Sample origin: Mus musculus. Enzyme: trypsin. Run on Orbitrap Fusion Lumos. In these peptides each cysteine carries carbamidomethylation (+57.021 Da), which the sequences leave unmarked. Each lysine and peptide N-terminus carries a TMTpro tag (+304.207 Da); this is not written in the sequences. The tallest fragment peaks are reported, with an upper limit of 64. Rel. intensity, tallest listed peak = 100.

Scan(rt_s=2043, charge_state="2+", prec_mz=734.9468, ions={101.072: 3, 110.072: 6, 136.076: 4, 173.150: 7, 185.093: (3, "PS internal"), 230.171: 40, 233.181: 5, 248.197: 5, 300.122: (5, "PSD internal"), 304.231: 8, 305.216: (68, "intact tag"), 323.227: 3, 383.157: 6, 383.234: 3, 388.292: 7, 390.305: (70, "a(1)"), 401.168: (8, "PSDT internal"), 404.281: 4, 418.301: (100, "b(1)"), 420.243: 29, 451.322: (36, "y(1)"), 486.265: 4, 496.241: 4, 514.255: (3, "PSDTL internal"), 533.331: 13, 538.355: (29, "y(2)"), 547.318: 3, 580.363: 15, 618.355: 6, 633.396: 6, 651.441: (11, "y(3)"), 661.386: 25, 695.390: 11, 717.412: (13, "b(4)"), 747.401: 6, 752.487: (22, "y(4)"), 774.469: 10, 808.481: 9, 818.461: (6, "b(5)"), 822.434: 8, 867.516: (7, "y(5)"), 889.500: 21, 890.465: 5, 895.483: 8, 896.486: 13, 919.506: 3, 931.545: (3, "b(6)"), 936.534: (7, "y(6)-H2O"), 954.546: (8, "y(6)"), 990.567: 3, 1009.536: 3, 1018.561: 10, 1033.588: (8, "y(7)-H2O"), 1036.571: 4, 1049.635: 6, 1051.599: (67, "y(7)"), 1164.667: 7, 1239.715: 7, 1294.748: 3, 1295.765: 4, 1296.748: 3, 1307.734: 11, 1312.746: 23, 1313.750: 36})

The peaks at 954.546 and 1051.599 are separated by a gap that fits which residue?
It works out to 97.053, which fits proline (P) (residue mass 97.053).

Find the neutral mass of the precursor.
Neutral mass: 1467.879 Da; formula: (m/z − 1.00728) × 2.

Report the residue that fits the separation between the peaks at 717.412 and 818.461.
Observed 101.049, residue mass 101.048, matched to threonine (T).

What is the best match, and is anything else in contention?
  IPSDTLSK (99%)

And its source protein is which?
Plexin-A1 (Plxna1, P70206), residues 229 to 236.

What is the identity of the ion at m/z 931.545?
The signal at m/z 931.545 corresponds to b(6), namely the first 6 residues (IPSDTL), charge 1+.

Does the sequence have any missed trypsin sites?
None.